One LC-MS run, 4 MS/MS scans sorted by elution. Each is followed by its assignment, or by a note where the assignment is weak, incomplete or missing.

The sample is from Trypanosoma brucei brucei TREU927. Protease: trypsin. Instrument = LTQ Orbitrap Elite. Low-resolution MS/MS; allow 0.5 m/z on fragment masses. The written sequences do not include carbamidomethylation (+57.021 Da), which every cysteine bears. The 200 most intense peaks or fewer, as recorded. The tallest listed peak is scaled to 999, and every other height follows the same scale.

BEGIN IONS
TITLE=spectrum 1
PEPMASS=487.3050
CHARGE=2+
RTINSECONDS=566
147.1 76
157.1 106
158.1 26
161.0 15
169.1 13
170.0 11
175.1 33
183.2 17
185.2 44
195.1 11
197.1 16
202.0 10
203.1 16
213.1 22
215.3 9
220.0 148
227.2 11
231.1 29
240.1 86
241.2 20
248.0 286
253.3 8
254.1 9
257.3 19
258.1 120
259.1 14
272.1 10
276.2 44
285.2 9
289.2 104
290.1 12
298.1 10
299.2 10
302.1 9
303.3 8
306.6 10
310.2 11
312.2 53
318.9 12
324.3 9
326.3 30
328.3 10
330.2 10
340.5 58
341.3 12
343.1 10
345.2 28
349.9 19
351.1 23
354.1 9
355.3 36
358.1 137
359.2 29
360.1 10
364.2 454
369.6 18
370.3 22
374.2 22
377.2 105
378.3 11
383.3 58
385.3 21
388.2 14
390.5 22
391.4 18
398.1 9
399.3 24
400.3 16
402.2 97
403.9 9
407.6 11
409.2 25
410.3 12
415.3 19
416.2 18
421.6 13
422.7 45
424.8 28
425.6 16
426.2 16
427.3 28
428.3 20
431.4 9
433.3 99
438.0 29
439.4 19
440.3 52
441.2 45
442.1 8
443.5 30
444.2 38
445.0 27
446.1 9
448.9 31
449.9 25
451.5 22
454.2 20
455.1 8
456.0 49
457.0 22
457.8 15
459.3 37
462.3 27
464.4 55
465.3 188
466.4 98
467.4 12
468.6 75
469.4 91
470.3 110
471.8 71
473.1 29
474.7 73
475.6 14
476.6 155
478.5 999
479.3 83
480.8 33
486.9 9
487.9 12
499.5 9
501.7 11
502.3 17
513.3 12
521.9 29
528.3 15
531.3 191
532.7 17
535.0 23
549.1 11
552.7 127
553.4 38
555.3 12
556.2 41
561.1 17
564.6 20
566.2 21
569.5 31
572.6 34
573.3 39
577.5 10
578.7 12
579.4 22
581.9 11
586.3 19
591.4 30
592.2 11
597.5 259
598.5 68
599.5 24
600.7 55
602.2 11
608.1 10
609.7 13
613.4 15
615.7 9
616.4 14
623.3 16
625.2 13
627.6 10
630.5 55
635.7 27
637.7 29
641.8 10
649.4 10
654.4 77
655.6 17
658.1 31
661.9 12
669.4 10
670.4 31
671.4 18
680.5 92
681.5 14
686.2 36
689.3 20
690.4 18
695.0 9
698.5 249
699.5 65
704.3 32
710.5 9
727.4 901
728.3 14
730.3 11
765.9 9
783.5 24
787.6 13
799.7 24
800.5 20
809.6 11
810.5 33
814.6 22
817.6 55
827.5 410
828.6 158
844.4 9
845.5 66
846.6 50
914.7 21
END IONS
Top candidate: RLITITEK
Probability correct: 90%
Fragment matches:
- y1, 147.1
- y2-H2O, 258.1
- y2, 276.2
- a3, 355.3
- y3, 377.2
- y3+i, 378.3
- b3, 383.3
- prec-H2O²⁺, 478.5
- b5-H2O, 579.4
- y5, 591.4
- y5+i, 592.2
- b5, 597.5
- b5+i, 598.5
- b6-H2O, 680.5
- b6-H2O+i, 681.5
- b6, 698.5
- b6+i, 699.5
- b7-NH3, 810.5
- y7, 817.6
- b7, 827.5
- b7+i, 828.6

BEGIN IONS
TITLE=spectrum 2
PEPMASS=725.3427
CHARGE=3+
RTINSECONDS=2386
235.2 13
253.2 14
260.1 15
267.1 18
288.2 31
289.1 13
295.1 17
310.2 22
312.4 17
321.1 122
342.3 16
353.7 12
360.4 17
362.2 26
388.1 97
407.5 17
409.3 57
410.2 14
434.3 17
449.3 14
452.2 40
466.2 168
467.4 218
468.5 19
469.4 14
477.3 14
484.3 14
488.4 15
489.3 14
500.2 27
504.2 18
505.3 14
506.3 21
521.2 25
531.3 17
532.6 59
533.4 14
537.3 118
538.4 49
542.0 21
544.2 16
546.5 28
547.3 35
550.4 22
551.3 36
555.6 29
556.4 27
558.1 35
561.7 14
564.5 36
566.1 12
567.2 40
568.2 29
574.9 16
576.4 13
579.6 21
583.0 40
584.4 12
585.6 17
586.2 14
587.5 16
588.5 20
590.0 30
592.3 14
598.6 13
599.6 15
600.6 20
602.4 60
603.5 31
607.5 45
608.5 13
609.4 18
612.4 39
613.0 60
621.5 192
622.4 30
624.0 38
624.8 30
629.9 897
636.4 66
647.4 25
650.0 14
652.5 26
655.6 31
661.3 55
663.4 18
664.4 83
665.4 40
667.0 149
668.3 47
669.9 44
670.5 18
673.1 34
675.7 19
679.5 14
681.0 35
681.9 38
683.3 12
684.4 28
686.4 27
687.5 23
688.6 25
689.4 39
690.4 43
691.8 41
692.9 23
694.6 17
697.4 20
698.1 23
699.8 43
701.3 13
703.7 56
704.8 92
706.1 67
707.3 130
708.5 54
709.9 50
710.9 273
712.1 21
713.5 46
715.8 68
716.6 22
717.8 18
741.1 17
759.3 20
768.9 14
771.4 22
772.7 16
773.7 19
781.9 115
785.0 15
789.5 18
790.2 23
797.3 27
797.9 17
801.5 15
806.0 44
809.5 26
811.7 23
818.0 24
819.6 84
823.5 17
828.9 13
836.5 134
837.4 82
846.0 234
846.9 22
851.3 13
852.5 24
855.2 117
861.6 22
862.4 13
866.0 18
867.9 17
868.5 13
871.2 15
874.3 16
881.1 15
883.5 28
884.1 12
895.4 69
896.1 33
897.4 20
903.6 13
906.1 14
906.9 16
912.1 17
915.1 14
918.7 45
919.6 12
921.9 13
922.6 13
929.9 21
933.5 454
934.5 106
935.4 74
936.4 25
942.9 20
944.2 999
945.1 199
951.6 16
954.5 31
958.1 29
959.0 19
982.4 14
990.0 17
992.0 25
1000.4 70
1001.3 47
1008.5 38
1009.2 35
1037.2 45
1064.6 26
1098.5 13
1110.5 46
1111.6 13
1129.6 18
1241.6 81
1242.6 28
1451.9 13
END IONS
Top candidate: not identified

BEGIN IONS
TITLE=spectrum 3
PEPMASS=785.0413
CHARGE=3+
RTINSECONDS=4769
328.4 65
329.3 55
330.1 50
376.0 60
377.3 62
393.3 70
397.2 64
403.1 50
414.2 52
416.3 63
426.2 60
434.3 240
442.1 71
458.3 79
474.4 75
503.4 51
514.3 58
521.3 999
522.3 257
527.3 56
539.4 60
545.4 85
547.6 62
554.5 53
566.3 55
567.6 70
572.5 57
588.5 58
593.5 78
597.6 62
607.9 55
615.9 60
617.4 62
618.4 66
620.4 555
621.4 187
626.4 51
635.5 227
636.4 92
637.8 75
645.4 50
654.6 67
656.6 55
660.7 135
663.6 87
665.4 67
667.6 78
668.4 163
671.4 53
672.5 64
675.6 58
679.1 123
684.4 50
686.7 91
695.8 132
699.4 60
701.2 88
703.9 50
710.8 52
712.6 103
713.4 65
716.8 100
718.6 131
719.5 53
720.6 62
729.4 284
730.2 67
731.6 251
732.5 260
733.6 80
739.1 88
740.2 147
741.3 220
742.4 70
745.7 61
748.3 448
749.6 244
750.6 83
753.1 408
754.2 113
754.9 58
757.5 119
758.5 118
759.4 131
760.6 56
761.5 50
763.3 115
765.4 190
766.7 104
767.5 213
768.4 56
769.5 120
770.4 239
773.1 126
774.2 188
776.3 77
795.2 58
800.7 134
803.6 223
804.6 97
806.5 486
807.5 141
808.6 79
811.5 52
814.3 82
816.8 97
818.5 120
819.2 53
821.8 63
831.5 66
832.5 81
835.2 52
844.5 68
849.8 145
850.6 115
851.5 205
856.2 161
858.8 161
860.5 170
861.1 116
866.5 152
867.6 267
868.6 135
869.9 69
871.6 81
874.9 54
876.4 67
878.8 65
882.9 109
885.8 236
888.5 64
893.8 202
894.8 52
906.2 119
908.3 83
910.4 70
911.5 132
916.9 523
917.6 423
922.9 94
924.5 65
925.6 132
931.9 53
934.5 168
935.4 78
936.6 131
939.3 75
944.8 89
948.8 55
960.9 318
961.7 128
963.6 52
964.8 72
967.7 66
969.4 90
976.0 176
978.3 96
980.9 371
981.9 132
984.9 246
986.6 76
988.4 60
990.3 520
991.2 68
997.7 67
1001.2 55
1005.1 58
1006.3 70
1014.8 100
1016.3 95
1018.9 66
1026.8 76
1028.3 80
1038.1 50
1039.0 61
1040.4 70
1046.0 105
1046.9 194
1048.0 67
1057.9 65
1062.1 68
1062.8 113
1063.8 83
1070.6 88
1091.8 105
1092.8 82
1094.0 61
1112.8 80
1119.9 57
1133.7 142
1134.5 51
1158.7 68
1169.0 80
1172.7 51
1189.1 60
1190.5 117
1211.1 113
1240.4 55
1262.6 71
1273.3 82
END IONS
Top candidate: EFPNMKISDTGSVFDFYIDK
Probability correct: 40%
Fragment matches:
- y4-NH3, 521.3
- y4-NH3+i, 522.3
- b6-H2O, 729.4
- b6-H2O+i, 730.2
- b7, 860.5
- b17-H2O²⁺, 980.9
- y17²⁺ or b17²⁺, 990.3
- y19²⁺, 1112.8
- y9, 1133.7
- y9+i, 1134.5
- y10, 1190.5

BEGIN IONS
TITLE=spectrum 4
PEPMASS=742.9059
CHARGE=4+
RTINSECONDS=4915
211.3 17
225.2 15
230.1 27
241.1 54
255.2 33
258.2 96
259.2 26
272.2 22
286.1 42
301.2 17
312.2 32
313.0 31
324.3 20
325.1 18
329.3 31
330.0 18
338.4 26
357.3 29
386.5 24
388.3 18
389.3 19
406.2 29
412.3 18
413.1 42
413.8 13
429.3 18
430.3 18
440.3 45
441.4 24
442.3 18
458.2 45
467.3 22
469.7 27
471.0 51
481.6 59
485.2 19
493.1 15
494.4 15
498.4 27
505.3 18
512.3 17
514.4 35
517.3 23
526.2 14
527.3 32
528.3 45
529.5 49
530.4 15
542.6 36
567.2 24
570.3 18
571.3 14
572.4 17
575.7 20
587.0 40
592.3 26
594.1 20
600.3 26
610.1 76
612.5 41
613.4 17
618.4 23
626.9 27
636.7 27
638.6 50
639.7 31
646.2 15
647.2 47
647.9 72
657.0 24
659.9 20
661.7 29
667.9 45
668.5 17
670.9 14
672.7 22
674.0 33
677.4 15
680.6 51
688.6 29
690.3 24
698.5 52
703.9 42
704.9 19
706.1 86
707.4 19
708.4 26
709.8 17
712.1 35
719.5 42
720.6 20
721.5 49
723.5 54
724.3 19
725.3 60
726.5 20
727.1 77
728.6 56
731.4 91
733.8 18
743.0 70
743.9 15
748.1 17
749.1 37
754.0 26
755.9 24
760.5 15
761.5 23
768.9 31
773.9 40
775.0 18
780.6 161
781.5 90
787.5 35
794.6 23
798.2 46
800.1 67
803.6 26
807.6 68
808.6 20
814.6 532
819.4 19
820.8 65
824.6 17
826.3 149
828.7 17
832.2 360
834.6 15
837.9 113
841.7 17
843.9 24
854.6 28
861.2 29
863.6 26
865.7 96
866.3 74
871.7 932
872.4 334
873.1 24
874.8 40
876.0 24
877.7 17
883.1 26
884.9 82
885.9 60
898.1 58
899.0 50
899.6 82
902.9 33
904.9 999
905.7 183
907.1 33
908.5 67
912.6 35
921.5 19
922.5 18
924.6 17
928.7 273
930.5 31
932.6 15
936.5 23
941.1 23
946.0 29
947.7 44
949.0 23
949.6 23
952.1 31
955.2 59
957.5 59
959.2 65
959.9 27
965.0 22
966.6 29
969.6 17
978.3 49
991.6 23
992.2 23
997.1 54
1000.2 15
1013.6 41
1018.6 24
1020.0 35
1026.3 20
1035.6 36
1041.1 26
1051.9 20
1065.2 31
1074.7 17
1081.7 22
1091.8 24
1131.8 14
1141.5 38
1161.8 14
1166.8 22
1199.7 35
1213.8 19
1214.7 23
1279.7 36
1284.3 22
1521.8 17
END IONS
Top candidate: WAVTATPLHNNIEDIQNLLHFVGLPR
Probability correct: 85%
Fragment matches:
- b2, 258.2
- y2, 272.2
- b3, 357.3
- b4, 458.2
- y20³⁺, 780.6
- y21³⁺, 814.6
- y14²⁺, 826.3
- y23-H2O³⁺, 865.7
- y23³⁺, 871.7
- y24³⁺, 904.9
- y25³⁺, 928.7